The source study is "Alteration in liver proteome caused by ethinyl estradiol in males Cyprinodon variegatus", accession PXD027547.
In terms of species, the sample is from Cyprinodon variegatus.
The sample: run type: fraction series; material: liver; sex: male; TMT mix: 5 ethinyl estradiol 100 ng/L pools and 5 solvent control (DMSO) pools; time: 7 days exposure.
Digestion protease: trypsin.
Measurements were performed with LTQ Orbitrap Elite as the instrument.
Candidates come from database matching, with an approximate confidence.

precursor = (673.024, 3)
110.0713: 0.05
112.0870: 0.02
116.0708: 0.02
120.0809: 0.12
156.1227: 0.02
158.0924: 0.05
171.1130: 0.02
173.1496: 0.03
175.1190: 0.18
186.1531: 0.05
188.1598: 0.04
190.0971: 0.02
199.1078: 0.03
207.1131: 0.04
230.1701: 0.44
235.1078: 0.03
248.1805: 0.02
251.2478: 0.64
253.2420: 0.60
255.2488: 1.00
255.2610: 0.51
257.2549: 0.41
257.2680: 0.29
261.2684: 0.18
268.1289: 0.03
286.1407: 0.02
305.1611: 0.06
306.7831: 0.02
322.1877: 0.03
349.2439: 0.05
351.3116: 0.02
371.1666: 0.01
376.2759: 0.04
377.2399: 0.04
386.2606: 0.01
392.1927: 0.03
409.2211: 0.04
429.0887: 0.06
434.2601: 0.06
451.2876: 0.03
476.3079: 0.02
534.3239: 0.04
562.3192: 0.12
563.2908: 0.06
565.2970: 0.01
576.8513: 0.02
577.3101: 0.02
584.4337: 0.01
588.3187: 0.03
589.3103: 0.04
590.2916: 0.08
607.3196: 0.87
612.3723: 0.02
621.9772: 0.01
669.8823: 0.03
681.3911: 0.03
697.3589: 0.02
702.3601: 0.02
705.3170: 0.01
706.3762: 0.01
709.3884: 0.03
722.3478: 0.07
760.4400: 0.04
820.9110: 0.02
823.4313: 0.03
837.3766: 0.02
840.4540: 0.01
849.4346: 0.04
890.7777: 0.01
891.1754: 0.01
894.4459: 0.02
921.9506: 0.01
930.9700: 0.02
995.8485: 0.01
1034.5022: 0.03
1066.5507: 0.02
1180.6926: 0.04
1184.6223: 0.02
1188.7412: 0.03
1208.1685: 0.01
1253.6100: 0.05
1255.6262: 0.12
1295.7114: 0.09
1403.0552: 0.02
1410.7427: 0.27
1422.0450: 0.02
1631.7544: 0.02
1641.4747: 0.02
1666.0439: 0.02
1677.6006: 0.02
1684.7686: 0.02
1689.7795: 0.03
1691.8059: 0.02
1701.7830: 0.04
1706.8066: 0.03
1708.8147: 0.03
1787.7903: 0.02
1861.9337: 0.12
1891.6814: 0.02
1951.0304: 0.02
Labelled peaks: 112.09 (immonium R-NH3) | 120.08 (immonium F) | 158.09 (y1-NH3) | 175.12 (y1) | 230.17 (cleaved tag) | 268.13 (int(PTS-H2O)) | 286.14 (int(PTS)) | 305.16 (y2-NH3) | 322.19 (y2) | 349.24 (a1) | 377.24 (b1) | 392.19 (y3-NH3) | 409.22 (y3) | 434.26 (b2) | 534.32 (a3) | 562.32 (b3) | 588.32 (int(K(+229.16)DD)) | 589.31 (y5-H2O) | 590.29 (y5-NH3) | 607.32 (y5) | 681.39 (a4) | 697.36 (b8-NH3^2) | 702.36 (int(NK(+229.16)DD)) | 705.32 (y6-NH3) | 709.39 (b4) | 722.35 (y6) | 820.91 (y12^2) | 823.43 (b5) | 837.38 (y7) | 1180.69 (b6) | 1295.71 (b7) | 1410.74 (b8)
Best match: (+229.16)-FGQFNK(+229.16)DDPTSFR, 0.99
Mods: a TMT 6/10/11-plex tag on the N-terminus and a TMT 6/10/11-plex tag on K6
Elemental formula: C86[13C]8H139N21[15N]2O26
Monoisotopic mass: 2016.0471 Da
Share of listed intensity explained: 36%
Cleavages seen: 11 of 12
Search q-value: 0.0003
Protein's organism: Cyprinodon variegatus